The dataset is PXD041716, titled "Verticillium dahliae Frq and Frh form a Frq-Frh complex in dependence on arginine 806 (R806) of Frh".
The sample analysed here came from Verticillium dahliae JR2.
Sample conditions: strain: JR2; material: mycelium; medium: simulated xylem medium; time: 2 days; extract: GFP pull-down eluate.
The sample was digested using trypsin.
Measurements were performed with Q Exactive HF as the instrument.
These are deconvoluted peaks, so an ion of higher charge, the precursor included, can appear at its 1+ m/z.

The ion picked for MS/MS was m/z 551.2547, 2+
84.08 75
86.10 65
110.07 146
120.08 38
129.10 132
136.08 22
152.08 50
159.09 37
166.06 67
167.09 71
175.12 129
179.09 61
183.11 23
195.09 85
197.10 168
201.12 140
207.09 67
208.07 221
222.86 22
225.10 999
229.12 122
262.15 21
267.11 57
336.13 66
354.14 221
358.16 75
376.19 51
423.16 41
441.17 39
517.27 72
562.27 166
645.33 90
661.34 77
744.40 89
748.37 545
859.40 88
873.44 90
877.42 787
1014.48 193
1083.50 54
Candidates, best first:
  SHESVWNSR (near certain, 99%)
Modified residues: none | Formula: C46H68N16O16 | Calculated monoisotopic mass: 1100.4999 Da | Error: -4.6 ppm | Bond coverage: 8 of 8 | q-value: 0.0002 | Precursor neutral mass: 1100.495 Da
Identified fragments:
84.08 75 ?
86.10 65 ?
110.07 146 Imm-H
120.08 38 ?
129.10 132 ?
136.08 22 ?
152.08 50 ?
159.09 37 Imm-W
166.06 67 ?
167.09 71 ?
175.12 129 y1
179.09 61 ?
183.11 23 ?
195.09 85 ?
197.10 168 a2
201.12 140 ?
207.09 67 b2-H2O
208.07 221 ?
222.86 22 ?
225.10 999 b2
229.12 122 ?
262.15 21 y2
267.11 57 HE internal
336.13 66 b3-H2O
354.14 221 b3
358.16 75 ?
376.19 51 y3
423.16 41 b4-H2O
441.17 39 b4
517.27 72 ?
562.27 166 y4
645.33 90 ?
661.34 77 y5
744.40 89 ?
748.37 545 y6
859.40 88 y7-H2O
873.44 90 ?
877.42 787 y7
1014.48 193 y8
1083.50 54 ?